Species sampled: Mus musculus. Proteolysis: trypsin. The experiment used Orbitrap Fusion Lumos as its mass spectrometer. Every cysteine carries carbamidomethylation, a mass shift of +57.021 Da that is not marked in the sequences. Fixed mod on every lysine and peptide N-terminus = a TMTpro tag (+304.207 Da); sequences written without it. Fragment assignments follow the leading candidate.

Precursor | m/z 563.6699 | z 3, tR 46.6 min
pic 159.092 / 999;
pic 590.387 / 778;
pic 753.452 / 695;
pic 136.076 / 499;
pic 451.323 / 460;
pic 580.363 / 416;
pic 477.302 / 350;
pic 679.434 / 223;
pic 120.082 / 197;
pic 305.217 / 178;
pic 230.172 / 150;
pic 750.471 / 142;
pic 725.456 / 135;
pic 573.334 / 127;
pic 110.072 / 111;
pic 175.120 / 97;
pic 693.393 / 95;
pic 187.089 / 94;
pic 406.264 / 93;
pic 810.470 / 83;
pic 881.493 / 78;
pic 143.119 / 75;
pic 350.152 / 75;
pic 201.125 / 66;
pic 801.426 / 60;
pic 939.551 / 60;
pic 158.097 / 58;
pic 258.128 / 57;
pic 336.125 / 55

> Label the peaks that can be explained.
m/z 136.076: Imm-Y
m/z 159.092: Imm-W
m/z 305.217: whole tag
m/z 350.152: internal YW
m/z 406.264: b1
m/z 451.323: y1
m/z 477.302: b2
m/z 580.363: y2
m/z 590.387: b3
m/z 679.434: y3
m/z 725.456: a4
m/z 750.471: y4
m/z 753.452: b4

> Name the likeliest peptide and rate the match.
TALYWAVEK (confident, 99%)

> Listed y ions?
y1, y2, y3 and y4.